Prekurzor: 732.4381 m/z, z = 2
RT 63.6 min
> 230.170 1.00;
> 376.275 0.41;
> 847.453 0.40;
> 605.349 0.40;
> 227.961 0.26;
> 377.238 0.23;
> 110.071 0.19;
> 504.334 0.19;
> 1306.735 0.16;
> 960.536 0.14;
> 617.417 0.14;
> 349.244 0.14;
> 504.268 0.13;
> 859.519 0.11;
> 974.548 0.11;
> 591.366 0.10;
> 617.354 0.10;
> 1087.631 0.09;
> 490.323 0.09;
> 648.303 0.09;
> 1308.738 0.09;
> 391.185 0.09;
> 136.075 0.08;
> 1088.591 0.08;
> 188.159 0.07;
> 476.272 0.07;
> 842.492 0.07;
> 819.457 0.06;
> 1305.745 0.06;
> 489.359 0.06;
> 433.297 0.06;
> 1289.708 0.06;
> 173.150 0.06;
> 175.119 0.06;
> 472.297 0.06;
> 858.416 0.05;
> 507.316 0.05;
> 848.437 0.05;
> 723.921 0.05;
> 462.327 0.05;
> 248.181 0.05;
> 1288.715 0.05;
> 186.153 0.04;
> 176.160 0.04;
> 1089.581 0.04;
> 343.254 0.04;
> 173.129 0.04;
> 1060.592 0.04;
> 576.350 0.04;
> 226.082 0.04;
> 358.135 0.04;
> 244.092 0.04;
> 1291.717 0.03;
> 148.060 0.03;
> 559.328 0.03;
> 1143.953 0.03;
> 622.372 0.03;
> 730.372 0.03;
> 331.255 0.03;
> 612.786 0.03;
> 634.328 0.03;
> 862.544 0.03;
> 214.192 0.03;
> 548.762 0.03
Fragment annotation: 230.17 tag ion; 376.28 y1; 847.45 b5; 605.35 b3; 377.24 b1; 504.33 y2; 960.54 b6; 617.42 y3; 349.24 a1; 859.52 y5; 974.55 y6; 1087.63 y7; 490.32 b2; 1088.59 b7; 842.49 y5-NH3; 819.46 a5; 723.92 prec-NH3²⁺; 462.33 a2; 1060.59 a7; 358.14 int(DNQ)
Ranking:
1) [+229.1629]-FIDNQLQK[+229.1629]	0.99
Share of listed intensity explained: 58%
Neutral mass: 1462.862 Da
Stretches of unproven order: N4-Q5

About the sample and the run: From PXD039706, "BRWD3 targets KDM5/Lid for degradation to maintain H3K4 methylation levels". The origin of the sample is Drosophila melanogaster. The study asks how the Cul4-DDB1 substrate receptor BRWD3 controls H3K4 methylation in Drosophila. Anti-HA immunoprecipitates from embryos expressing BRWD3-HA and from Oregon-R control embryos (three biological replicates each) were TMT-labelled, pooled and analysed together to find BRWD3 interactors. Experimental condition: material: embryos; time: 18-24 h after egg laying; extract: anti-HA immunoprecipitation; mixed conditions: BRWD3-HA IP and Oregon-R control IP, 3 replicates each. Proteins were subjected to digestion with trypsin. The measurements used Orbitrap Fusion as the mass spectrometer and HCD for fragmentation.